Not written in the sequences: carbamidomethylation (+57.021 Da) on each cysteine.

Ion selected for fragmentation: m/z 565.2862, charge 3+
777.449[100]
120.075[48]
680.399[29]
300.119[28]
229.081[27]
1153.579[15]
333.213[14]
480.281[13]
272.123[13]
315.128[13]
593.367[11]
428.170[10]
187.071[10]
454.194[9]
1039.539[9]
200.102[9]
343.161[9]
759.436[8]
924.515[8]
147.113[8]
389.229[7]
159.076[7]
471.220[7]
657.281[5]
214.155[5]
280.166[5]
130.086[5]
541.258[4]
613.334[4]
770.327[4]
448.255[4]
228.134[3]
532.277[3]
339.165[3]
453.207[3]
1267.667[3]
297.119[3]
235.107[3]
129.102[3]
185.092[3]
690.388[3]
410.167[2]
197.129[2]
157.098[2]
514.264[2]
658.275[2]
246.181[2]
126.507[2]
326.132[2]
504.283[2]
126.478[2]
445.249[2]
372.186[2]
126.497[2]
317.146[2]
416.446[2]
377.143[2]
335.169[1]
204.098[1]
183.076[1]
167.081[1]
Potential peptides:
- (ac)-ADAQLNDFPSLFSVK (very strong)
Theoretical neutral mass: 1692.8359 Da
Precursor mass error: +0.5 ppm
Bond coverage: 13 of 14
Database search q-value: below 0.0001
Observed mass: 1692.837 Da
Ions assigned:
mz,ion
777.449,y7
680.399,y6
300.119,b3
229.081,b2
1153.579,y10
333.213,y3
480.281,y4
272.123,a3
315.128,internal-DAQ
593.367,y5
428.170,b4
187.071,internal-DA
1039.539,y9
200.102,internal-AQ
343.161,internal-LND
759.436,y7-H2O
924.515,y8
147.113,y1
389.229,y7^2+
159.076,internal-DA-CO
471.220,internal-QLND
130.086,y1-NH3
541.258,b5
770.327,b7
228.134,internal-LN
532.277,internal-PSLFS
235.107,internal-FS
129.102,y1-H2O
185.092,internal-PS
410.167,b4-H2O
157.098,internal-PS-CO
246.181,y2
377.143,internal-NDF
167.081,internal-PS-H2O

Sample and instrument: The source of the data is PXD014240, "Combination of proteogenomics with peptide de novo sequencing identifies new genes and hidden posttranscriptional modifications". Sample: Sordaria macrospora. Conditions of this sample: strain: R19027 (wild type); genotype: wild type; genome: PRJNA391581; material: mycelium; time: 7 days; medium: BMM liquid medium; method: trypsin digestion, pH 8. Proteins were digested with trypsin.